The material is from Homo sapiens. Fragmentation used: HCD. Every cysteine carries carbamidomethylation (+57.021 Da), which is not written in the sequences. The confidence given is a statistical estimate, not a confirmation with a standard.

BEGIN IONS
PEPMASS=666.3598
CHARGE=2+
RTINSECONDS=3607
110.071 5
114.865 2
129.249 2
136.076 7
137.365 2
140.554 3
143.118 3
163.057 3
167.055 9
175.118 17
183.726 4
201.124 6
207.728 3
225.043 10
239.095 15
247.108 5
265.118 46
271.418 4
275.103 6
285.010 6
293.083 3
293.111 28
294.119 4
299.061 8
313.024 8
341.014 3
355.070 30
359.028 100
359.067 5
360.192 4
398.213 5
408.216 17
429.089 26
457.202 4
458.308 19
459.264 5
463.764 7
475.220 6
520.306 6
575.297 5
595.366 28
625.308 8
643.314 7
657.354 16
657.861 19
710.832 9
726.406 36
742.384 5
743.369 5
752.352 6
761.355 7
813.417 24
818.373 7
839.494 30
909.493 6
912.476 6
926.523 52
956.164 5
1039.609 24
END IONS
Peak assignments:
110.071 H immonium
136.076 Y immonium
175.118 y1
201.124 internal LS
265.118 a2
275.103 b2-H2O
293.111 b2
458.308 y4
463.764 y8++
475.220 b4-H2O
520.306 y9++
595.366 y5
657.354 precursor-H2O++
657.861 precursor-H2O++ isotope
726.406 y6
839.494 y7
909.493 y8-NH3
926.523 y8
1039.609 y9
ID: EYLSLMHAIVR - firm
Mods: none
Chemical formula: C60H98N16O16S
Monoisotopic mass: 1330.7067 Da
Precursor mass error: -1.3 ppm
Matched intensity: 49%
Bond coverage: 7 of 10
Taxon: Homo sapiens
Precursor neutral mass: 1330.705 Da